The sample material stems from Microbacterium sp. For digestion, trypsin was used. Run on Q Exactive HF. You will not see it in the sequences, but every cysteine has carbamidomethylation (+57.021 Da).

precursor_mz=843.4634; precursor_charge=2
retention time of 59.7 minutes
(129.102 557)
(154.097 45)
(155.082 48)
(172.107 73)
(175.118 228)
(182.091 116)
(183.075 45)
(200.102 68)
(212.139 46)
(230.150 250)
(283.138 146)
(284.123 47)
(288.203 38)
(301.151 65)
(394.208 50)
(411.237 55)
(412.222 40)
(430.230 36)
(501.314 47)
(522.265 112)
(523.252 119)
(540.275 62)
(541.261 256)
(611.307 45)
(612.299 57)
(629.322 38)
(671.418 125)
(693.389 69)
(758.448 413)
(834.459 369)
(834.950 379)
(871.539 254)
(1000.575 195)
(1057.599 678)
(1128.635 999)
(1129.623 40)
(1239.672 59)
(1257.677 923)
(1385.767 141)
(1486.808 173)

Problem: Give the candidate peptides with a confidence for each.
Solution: QATKEAGEISGLNVLR
ID confidence: very strong
Alternatives: none close

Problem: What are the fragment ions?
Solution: a2+ (172.107); y1+ (175.118); b2-H2O+ (182.091); b2-NH3+ (183.075); b2+ (200.102); int(TK-H2O) (212.139); int(TK) (230.150); b3-H2O+ (283.138); b3-NH3+ (284.123); y2+ (288.203); b3+ (301.151); b4-H2O+ (411.237); b4-NH3+ (412.222); int(ATKE) (430.230); y4+ (501.314); b5-H2O+ (540.275); b5-NH3+ (541.261); b6-H2O+ (611.307); b6-NH3+ (612.299); b6+ (629.322); y6+ (671.418); y13++ (693.389); y7+ (758.448); precursor-H2O++ (834.459); precursor-NH3++ (834.950); y8+ (871.539); y9+ (1000.575); y10+ (1057.599); y11+ (1128.635); y12-H2O+ (1239.672); y12+ (1257.677); y13+ (1385.767); y14+ (1486.808)

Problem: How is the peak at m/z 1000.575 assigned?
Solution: The peak at m/z 1000.575 comes from y9+, that is, the last 9 residues (EISGLNVLR), charge 1+.